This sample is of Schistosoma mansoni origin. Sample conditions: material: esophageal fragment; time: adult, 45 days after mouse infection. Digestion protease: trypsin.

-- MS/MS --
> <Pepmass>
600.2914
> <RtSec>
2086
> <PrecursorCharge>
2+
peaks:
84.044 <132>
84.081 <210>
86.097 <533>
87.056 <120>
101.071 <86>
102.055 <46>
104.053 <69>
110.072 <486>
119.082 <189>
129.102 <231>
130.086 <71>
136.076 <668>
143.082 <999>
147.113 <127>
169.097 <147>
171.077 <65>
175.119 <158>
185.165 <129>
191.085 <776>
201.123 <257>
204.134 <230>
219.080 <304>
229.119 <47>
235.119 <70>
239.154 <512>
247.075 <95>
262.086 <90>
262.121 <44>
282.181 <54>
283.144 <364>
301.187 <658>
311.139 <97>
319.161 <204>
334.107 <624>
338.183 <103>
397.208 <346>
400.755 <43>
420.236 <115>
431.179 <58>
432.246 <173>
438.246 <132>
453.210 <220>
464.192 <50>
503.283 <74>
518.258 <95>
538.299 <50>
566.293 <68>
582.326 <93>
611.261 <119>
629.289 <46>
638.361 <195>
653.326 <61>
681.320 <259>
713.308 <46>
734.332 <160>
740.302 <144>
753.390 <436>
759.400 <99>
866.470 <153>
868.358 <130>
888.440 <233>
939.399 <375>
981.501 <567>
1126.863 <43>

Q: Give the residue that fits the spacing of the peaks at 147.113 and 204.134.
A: Peak-to-peak difference 57.021; matches glycine (G), residue mass 57.021.

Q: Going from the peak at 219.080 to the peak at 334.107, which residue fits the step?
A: The step is 115.027; aspartate (D) has residue mass 115.027 and matches it.

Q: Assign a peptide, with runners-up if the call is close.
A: SMDIDSLHPGK
Conf.: confident, 99%

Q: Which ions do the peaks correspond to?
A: {"a(2)": 191.085, "y(3)": 301.187, "b(3)": 334.107, "y(9)": 981.501, "imm L/I": 86.097, "imm H": 110.072, "y(7)": 753.390, "b(2)": 219.080, "y(1)-H2O": 129.102, "y(2)": 204.134, "int DSLH": 453.210, "imm K-NH3": 84.081, "y(6)": 638.361, "y(8)": 866.470, "y(4)": 438.246, "y(1)": 147.113, "y(4)-H2O": 420.236, "int SLH": 338.183, "y(1)-NH3": 130.086, "imm M": 104.053, "int DIDS": 431.179}

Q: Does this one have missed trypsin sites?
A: There are none.

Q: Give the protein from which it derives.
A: Hexokinase (Q26609), residues 269 to 279.

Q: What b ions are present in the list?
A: b2 and b3.

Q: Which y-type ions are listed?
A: y1, y2, y3, y4, y6, y7, y8 and y9.